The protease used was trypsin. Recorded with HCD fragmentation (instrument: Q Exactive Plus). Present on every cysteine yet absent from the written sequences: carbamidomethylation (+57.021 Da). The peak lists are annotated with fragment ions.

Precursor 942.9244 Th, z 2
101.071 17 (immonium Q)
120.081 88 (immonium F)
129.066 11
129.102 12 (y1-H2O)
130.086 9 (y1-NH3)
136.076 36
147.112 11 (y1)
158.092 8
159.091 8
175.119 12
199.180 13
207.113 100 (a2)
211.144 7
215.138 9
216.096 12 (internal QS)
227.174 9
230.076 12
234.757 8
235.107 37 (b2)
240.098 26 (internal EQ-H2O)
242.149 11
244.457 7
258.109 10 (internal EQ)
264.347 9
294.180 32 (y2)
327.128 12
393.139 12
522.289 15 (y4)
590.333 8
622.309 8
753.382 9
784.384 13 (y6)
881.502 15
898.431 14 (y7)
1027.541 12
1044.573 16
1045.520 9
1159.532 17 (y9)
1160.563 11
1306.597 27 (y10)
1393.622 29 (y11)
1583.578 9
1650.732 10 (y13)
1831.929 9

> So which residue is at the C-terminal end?
K (lysine).

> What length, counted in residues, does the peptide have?
A total of 15 residues.

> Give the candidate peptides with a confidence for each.
1. SFEQSFNFNFDDLFK (confident)

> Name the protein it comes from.
DnaJ homolog subfamily B member 9 (DNAJB9, Q9UBS3), residues 106 to 120.

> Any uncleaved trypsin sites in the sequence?
Zero.

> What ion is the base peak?
At m/z 207.113 the ion is a2, which denotes the first 2 residues (SF), charge 1+, minus CO.